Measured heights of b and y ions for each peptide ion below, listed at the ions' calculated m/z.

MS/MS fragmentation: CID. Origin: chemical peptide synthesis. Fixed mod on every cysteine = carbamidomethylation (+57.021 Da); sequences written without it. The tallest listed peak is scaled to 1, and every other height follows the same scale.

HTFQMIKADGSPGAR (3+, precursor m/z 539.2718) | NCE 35
730.348: 1.000 y(8)
689.351: 0.799 y(13)²⁺
659.311: 0.480 y(7)
758.365: 0.376 b(6)
544.284: 0.326 y(6)
429.725: 0.294 y(9)²⁺
400.230: 0.288 y(4)
858.443: 0.192 y(9)
645.281: 0.175 b(5)
239.114: 0.121 b(2)
487.262: 0.102 y(5)
479.252: 0.100 b(8)²⁺
514.241: 0.084 b(4)
615.817: 0.070 y(12)²⁺
486.267: 0.070 y(10)²⁺
886.460: 0.043 b(7)
721.348: 0.030 b(14)²⁺
365.678: 0.030 y(8)²⁺
971.527: 0.027 y(10)
608.793: 0.027 b(11)²⁺
551.787: 0.023 y(11)²⁺
175.119: 0.022 y(1)
386.182: 0.016 b(3)
565.277: 0.013 b(10)²⁺
443.734: 0.012 b(7)²⁺
200.619: 0.012 y(4)²⁺
1102.567: 0.011 y(11)
303.178: 0.011 y(3)
657.319: 0.009 b(12)²⁺
244.135: 0.008 y(5)²⁺
323.144: 0.007 b(5)²⁺
257.624: 0.006 b(4)²⁺
246.156: 0.006 y(2)
379.686: 0.005 b(6)²⁺
330.159: 0.003 y(7)²⁺
1216.578: 0.002 b(11)
1072.524: 0.001 b(9)
1230.626: 0.001 y(12)
152.092: 0.001 y(3)²⁺

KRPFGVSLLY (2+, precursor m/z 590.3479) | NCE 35
499.811: 1.000 b(9)²⁺
443.269: 0.221 b(8)²⁺
885.531: 0.211 b(8)
685.414: 0.131 b(6)
998.615: 0.117 b(9)
295.165: 0.097 y(2)
798.440: 0.058 y(7)
182.081: 0.058 y(1)
895.492: 0.054 y(8)
285.203: 0.051 b(2)
529.325: 0.033 b(4)
772.446: 0.032 b(7)
1051.594: 0.016 y(9)
386.727: 0.013 b(7)²⁺
343.211: 0.013 b(6)²⁺
495.281: 0.012 y(4)
408.249: 0.005 y(3)
382.256: 0.004 b(3)
651.371: 0.002 y(6)
586.346: 0.002 b(5)
526.300: 0.002 y(9)²⁺
594.350: 0.001 y(5)

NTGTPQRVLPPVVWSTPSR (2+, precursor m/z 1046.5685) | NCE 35
1028.552: 1.000 y(9)
1125.605: 0.769 y(10)
967.532: 0.347 b(9)
1238.689: 0.268 y(11)
1337.758: 0.198 y(12)
859.989: 0.174 y(15)²⁺
1359.774: 0.160 b(13)
1733.933: 0.152 b(16)
1260.706: 0.106 b(12)
854.448: 0.101 b(8)
755.379: 0.092 b(7)
989.547: 0.090 y(18)²⁺
733.363: 0.084 y(6)
939.023: 0.083 y(17)²⁺
1545.854: 0.078 b(14)
832.431: 0.069 y(7)
1918.018: 0.056 b(18)
910.513: 0.046 y(16)²⁺
931.500: 0.045 y(8)
773.430: 0.041 b(14)²⁺
816.946: 0.039 b(15)²⁺
1064.585: 0.033 b(10)
747.433: 0.033 y(13)²⁺
1632.886: 0.031 b(15)
680.391: 0.030 b(13)²⁺
959.513: 0.030 b(18)²⁺
547.283: 0.029 y(5)
359.204: 0.029 y(3)
460.251: 0.026 y(4)
669.382: 0.022 y(12)²⁺
811.462: 0.019 y(14)²⁺
581.322: 0.016 b(11)²⁺
374.167: 0.015 b(4)
867.470: 0.013 b(16)²⁺
471.220: 0.011 b(5)
563.306: 0.011 y(10)²⁺
599.278: 0.008 b(6)
1830.986: 0.007 b(17)
484.270: 0.006 b(9)²⁺
1718.970: 0.005 y(15)
514.780: 0.005 y(9)²⁺
1820.018: 0.005 y(16)
1877.039: 0.002 y(17)

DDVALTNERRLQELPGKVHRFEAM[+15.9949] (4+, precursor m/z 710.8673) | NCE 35
968.516: 1.000 b(17)²⁺
868.793: 0.875 b(22)³⁺
679.036: 0.626 b(18)³⁺
806.361: 0.545 y(6)
661.695: 0.530 y(16)³⁺
827.431: 0.431 b(14)²⁺
904.469: 0.362 b(16)²⁺
905.430: 0.303 y(7)
770.889: 0.288 b(13)²⁺
776.756: 0.276 b(20)³⁺
453.219: 0.228 y(7)²⁺
1018.050: 0.227 b(18)²⁺
403.684: 0.226 y(6)²⁺
724.722: 0.198 b(19)³⁺
669.302: 0.193 y(5)
742.724: 0.172 y(18)³⁺
650.845: 0.129 y(11)²⁺
642.339: 0.090 b(11)²⁺
594.303: 0.089 y(10)²⁺
837.780: 0.084 y(21)³⁺
825.779: 0.073 b(21)³⁺
237.090: 0.072 y(2)
858.384: 0.070 b(8)
646.013: 0.068 b(17)³⁺
870.803: 0.063 y(22)³⁺
835.938: 0.057 y(14)²⁺
913.988: 0.049 y(15)²⁺
514.251: 0.043 b(5)
514.262: 0.043 b(13)³⁺
330.130: 0.040 b(3)
615.298: 0.040 b(6)
585.797: 0.038 b(10)²⁺
401.167: 0.036 b(4)
513.201: 0.036 y(4)
779.396: 0.028 y(13)²⁺
875.958: 0.026 b(15)²⁺
584.308: 0.025 b(15)³⁺
517.266: 0.025 y(8)²⁺
909.145: 0.025 y(23)³⁺
729.341: 0.024 b(7)
1014.485: 0.023 b(9)
551.957: 0.022 b(14)³⁺
302.481: 0.019 y(7)³⁺
609.661: 0.018 y(15)³⁺
396.538: 0.016 y(10)³⁺
477.247: 0.016 y(12)³⁺
335.155: 0.015 y(5)²⁺
1187.599: 0.014 y(10)
1056.560: 0.014 y(17)²⁺
434.233: 0.013 y(11)³⁺
1090.546: 0.013 y(9)
471.248: 0.012 b(12)³⁺
507.746: 0.010 b(9)²⁺
366.133: 0.010 y(3)
1033.525: 0.010 y(8)
390.867: 0.009 b(10)³⁺
231.061: 0.009 b(2)
269.459: 0.008 y(6)³⁺
364.187: 0.006 y(9)³⁺
428.562: 0.006 b(11)³⁺
557.628: 0.006 y(14)³⁺
345.180: 0.006 y(8)³⁺
1086.580: 0.006 b(19)²⁺
1113.582: 0.004 y(18)²⁺
704.709: 0.004 y(17)³⁺
1164.630: 0.003 b(20)²⁺
1220.648: 0.002 y(20)²⁺
706.368: 0.002 b(12)²⁺
1283.670: 0.001 b(11)
1540.771: 0.001 b(13)
1411.729: 0.001 b(12)

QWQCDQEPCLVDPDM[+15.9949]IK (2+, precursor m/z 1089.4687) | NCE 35
1203.575: 1.000 y(10)
619.312: 0.875 y(5)
734.339: 0.625 y(6)
1444.598: 0.358 b(11)
1559.625: 0.275 b(12)
975.362: 0.202 b(7)
1332.617: 0.145 y(11)
833.407: 0.110 y(7)
1460.676: 0.083 y(12)
932.400: 0.073 y(15)²⁺
946.491: 0.073 y(8)
1735.734: 0.056 y(14)
1575.703: 0.052 y(13)
1345.530: 0.052 b(10)
407.232: 0.047 y(3)
718.261: 0.045 b(5)
1072.415: 0.042 b(8)
1025.439: 0.036 y(16)²⁺
443.204: 0.029 b(3)
846.320: 0.028 b(6)
1232.446: 0.022 b(9)
868.370: 0.021 y(14)²⁺
1771.705: 0.016 b(14)
1106.522: 0.014 y(9)
1863.792: 0.014 y(15)
522.259: 0.013 y(4)
603.234: 0.006 b(4)
602.291: 0.005 y(10)²⁺
1918.740: 0.005 b(15)
315.145: 0.004 b(2)
1656.678: 0.001 b(13)
788.355: 0.001 y(13)²⁺

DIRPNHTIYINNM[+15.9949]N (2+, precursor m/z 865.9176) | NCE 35
947.506: 1.000 b(8)
799.891: 0.648 b(13)²⁺
1223.653: 0.640 b(10)
808.404: 0.515 y(13)²⁺
784.329: 0.512 y(6)
834.422: 0.389 b(7)
1110.569: 0.376 b(9)
726.373: 0.192 b(12)²⁺
733.374: 0.183 b(6)
508.182: 0.171 y(4)
1337.696: 0.141 b(11)
1346.616: 0.131 y(11)
751.862: 0.110 y(12)²⁺
621.266: 0.107 y(5)
385.219: 0.099 b(3)
394.139: 0.097 y(3)
897.413: 0.067 y(7)
474.257: 0.067 b(8)²⁺
669.352: 0.065 b(11)²⁺
998.461: 0.057 y(8)
596.315: 0.057 b(5)
1451.739: 0.054 b(12)
280.096: 0.043 y(2)
1135.520: 0.035 y(9)
555.788: 0.031 b(9)²⁺
612.330: 0.023 b(10)²⁺
1249.563: 0.009 y(10)
673.812: 0.008 y(11)²⁺
568.264: 0.007 y(9)²⁺
482.272: 0.006 b(4)
1502.717: 0.004 y(12)
417.714: 0.002 b(7)²⁺
625.285: 0.001 y(10)²⁺
1598.774: 0.001 b(13)

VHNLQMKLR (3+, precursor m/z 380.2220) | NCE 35
451.766: 1.000 y(7)²⁺
520.295: 0.459 y(8)²⁺
237.135: 0.242 b(2)
547.338: 0.084 y(4)
288.203: 0.055 y(2)
416.298: 0.048 y(3)
351.178: 0.046 b(3)
362.184: 0.045 b(6)²⁺
394.744: 0.045 y(6)²⁺
675.397: 0.030 y(5)
592.320: 0.021 b(5)
175.119: 0.020 y(1)
482.773: 0.016 b(8)²⁺
464.262: 0.015 b(4)
338.202: 0.015 y(5)²⁺
296.664: 0.014 b(5)²⁺
274.173: 0.013 y(4)²⁺
723.361: 0.008 b(6)
788.481: 0.004 y(6)
426.231: 0.004 b(7)²⁺
902.524: 0.003 y(7)
176.092: 0.002 b(3)²⁺
851.456: 0.001 b(7)

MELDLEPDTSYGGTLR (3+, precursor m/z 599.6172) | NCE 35
533.762: 1.000 y(10)²⁺
731.328: 0.951 b(6)
503.294: 0.707 y(5)
261.090: 0.627 b(2)
768.881: 0.624 y(14)²⁺
485.235: 0.396 y(9)²⁺
374.174: 0.268 b(3)
833.402: 0.258 y(15)²⁺
489.201: 0.234 b(4)
446.272: 0.230 y(4)
666.357: 0.227 y(6)
753.389: 0.206 y(7)
175.119: 0.205 y(1)
654.825: 0.160 y(12)²⁺
943.408: 0.143 b(8)
288.203: 0.126 y(2)
427.722: 0.118 y(8)²⁺
854.437: 0.117 y(8)
1066.516: 0.088 y(10)
1131.487: 0.087 b(10)
389.251: 0.085 y(3)
252.150: 0.077 y(5)²⁺
377.198: 0.055 y(7)²⁺
969.464: 0.052 y(9)
1044.455: 0.023 b(9)
195.129: 0.016 y(3)²⁺
602.285: 0.015 b(5)
1308.643: 0.009 y(12)
598.283: 0.005 y(11)²⁺
1195.559: 0.005 y(11)

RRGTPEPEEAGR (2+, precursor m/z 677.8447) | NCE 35
599.794: 1.000 y(11)²⁺
658.315: 0.362 y(6)
697.374: 0.162 b(6)
590.789: 0.149 b(11)²⁺
432.220: 0.125 y(4)
303.178: 0.122 y(3)
923.469: 0.102 b(8)
1052.512: 0.090 b(9)
1042.480: 0.063 y(10)
985.458: 0.056 y(9)
1198.581: 0.055 y(11)
884.411: 0.033 y(8)
313.210: 0.025 b(2)
787.358: 0.021 y(7)
1180.571: 0.014 b(11)
1123.549: 0.013 b(10)
349.191: 0.012 b(6)²⁺
561.263: 0.011 y(5)
521.744: 0.009 y(10)²⁺
794.427: 0.005 b(7)
394.183: 0.005 y(7)²⁺
232.140: 0.004 y(2)

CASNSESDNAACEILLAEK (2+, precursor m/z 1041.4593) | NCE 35
1433.694: 1.000 y(13)
975.518: 0.761 y(8)
573.361: 0.611 y(5)
1231.635: 0.573 y(11)
460.277: 0.444 y(4)
1117.592: 0.427 y(10)
1735.726: 0.407 b(16)
1346.662: 0.402 y(12)
347.193: 0.360 y(3)
1509.558: 0.354 b(14)
925.925: 0.343 y(17)²⁺
1046.555: 0.319 y(9)
1622.642: 0.317 b(15)
851.284: 0.271 b(8)
1562.737: 0.265 y(14)
815.487: 0.264 y(7)
686.445: 0.205 y(6)
1649.769: 0.200 y(15)
1806.763: 0.186 b(17)
1107.401: 0.171 b(11)
965.327: 0.166 b(9)
1763.812: 0.131 y(16)
649.225: 0.100 b(6)
1396.474: 0.097 b(13)
1267.431: 0.093 b(12)
1935.806: 0.090 b(18)
736.257: 0.090 b(7)
520.182: 0.085 b(5)
882.409: 0.073 y(16)²⁺
961.444: 0.071 y(18)²⁺
825.388: 0.066 y(15)²⁺
433.150: 0.064 b(4)
1850.844: 0.058 y(17)
781.872: 0.045 y(14)²⁺
717.351: 0.032 y(13)²⁺
559.300: 0.031 y(10)²⁺
616.321: 0.020 y(11)²⁺
319.107: 0.019 b(3)

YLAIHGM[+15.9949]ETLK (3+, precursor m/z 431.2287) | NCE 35
508.266: 1.000 y(9)²⁺
564.808: 0.337 y(10)²⁺
277.155: 0.132 b(2)
416.205: 0.123 y(7)²⁺
472.747: 0.058 y(8)²⁺
694.344: 0.031 y(6)
490.287: 0.022 y(4)
147.113: 0.021 y(1)
348.192: 0.020 b(3)
260.197: 0.017 y(2)
516.745: 0.016 b(9)²⁺
401.699: 0.015 b(7)²⁺
299.671: 0.014 b(5)²⁺
573.287: 0.013 b(10)²⁺
347.676: 0.011 y(6)²⁺
361.245: 0.010 y(3)
831.403: 0.008 y(7)
461.276: 0.005 b(4)
637.323: 0.005 y(5)
598.335: 0.005 b(5)
328.182: 0.003 b(6)²⁺
319.165: 0.003 y(5)²⁺
466.221: 0.003 b(8)²⁺
655.356: 0.003 b(6)
181.126: 0.002 y(3)²⁺
944.487: 0.001 y(8)
1015.524: 0.001 y(9)
1032.482: 0.001 b(9)
931.434: 0.001 b(8)
802.392: 0.001 b(7)